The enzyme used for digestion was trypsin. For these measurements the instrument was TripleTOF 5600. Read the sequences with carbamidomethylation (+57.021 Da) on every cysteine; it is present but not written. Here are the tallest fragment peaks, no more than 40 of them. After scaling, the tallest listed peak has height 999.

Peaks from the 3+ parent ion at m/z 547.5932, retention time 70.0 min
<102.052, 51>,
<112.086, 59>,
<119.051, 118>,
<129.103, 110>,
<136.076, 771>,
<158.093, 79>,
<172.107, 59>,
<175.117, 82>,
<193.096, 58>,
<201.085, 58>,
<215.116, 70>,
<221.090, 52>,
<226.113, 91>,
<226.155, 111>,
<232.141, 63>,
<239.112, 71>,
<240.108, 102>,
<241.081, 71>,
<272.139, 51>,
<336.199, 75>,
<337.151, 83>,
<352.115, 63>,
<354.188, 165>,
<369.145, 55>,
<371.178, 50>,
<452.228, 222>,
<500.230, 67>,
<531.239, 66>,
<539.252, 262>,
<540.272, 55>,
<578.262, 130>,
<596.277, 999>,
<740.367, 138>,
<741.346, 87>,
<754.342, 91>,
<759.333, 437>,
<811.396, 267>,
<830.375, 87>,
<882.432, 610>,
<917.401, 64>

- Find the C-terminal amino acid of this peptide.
  Arginine, written R.

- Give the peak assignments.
  175.117 y1; 232.141 y2; 452.228 y4; 539.252 y5; 596.277 y6; 759.333 y7; 830.375 y8; 226.155 b2; 740.367 b6; 811.396 b7; 882.432 b8; 158.093 y1-NH3; 215.116 y2-NH3; 578.262 y6-H2O; 741.346 y7-H2O; 336.199 b3-H2O; 193.096 internal YG-CO; 201.085 internal EA; 221.090 internal YG; 112.086 immonium R-NH3; 136.076 immonium Y

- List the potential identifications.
    KPQQEEAAYGSGYGR - firm

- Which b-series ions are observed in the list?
  b2, b6, b7 and b8.

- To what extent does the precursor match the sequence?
  The theoretical m/z is 547.5936, which gives an error of -0.8 ppm.